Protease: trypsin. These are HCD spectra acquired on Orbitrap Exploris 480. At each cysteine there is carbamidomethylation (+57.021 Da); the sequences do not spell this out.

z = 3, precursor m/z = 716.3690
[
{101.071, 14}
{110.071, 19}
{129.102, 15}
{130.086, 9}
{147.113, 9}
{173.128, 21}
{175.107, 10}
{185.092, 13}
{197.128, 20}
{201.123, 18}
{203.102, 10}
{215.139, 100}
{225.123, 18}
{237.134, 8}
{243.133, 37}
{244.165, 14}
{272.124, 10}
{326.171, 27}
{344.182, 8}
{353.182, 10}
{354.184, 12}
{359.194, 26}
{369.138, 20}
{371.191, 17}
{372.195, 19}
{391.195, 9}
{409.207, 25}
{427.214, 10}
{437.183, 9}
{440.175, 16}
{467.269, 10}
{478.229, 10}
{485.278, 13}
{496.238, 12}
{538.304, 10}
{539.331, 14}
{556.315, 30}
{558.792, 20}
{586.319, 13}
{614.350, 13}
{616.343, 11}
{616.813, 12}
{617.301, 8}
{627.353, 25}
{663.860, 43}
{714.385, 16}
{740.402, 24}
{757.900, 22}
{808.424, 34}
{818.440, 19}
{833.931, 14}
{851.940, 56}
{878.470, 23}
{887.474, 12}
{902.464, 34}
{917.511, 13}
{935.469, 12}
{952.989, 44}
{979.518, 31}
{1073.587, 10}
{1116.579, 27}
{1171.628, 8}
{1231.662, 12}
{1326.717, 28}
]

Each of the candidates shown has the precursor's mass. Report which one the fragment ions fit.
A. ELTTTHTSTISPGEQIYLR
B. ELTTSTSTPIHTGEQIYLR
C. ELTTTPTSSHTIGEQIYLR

The answer is B.

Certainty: near certain
Explained peaks: imm(Q) (101.071) | imm(H) (110.071) | TT-CO internal (175.107) | TT-H2O internal (185.092) | TT internal (203.102) | a2 (215.139) | b2-H2O (225.123) | b2 (243.133) | b3-H2O (326.171) | b3 (344.182) | EQI-H2O internal (353.182) | EQI internal (371.191) | b4-H2O (427.214) | y9²⁺ (558.792) | y11²⁺ (663.860) | y12²⁺ (714.385) | y13²⁺ (757.900) | y14²⁺ (808.424) | y15²⁺ (851.940) | y7 (878.470) | y16²⁺ (902.464) | y17²⁺ (952.989) | y8 (979.518) | y9 (1116.579) | y11 (1326.717)